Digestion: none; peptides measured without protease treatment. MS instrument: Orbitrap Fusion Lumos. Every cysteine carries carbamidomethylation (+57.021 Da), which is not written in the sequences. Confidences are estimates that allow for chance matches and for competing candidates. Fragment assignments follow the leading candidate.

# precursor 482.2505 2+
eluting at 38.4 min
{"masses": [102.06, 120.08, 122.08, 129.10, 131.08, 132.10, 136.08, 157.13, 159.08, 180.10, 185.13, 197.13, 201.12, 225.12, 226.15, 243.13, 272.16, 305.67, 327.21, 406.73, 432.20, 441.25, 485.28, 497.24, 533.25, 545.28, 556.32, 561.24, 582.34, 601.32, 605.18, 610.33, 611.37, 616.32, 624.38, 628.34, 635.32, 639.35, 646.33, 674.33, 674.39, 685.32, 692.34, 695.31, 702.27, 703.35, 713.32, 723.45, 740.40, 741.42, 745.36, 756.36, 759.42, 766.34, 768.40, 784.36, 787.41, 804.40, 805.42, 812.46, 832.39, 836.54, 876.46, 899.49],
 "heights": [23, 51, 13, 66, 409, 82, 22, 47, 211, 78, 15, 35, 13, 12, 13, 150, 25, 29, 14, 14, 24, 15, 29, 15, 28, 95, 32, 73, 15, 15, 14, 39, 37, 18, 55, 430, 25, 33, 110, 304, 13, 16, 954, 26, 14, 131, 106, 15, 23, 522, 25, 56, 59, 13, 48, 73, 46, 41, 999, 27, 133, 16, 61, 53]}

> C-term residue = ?
That is leucine or isoleucine (L/I).

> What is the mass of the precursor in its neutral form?
The neutral mass is 962.486 Da, from (m/z − 1.00728) × 2.

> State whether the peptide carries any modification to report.
Yes, this peptide has oxidation on M7.

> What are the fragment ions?
y1 +L 132.10, y5 635.32, y6 +G 692.34, y7 +I 805.42, y8 +A 876.46, b2 +SA 159.08, b3 +I 272.16, b5 +GR 485.28, b6 +A 556.32, b7 +M(+15.99) 703.35, b8 +E 832.39, y2-H2O 243.13, y6-CH4SO 628.34, y6-H2O 674.33, y7-CH4SO 741.42, y7-H2O 787.41, y8-CH4SO 812.46, b7-CH4SO 639.35, b8-CH4SO 768.40, a2 131.08, a8 804.40, AI-CO internal 157.13, AI internal 185.13, IGR internal 327.21, GRAM(+15.99) internal 432.20, Imm-E 102.06

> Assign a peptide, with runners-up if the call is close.
SAIGRAM(+15.99)EL
Certainty: near certain
Next best: n/a

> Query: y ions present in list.
y1, y5, y6, y7 and y8.

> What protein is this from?
Rho guanine nucleotide exchange factor 12 (ARHGEF12, Q9NZN5, Homo sapiens), residues 613 to 621.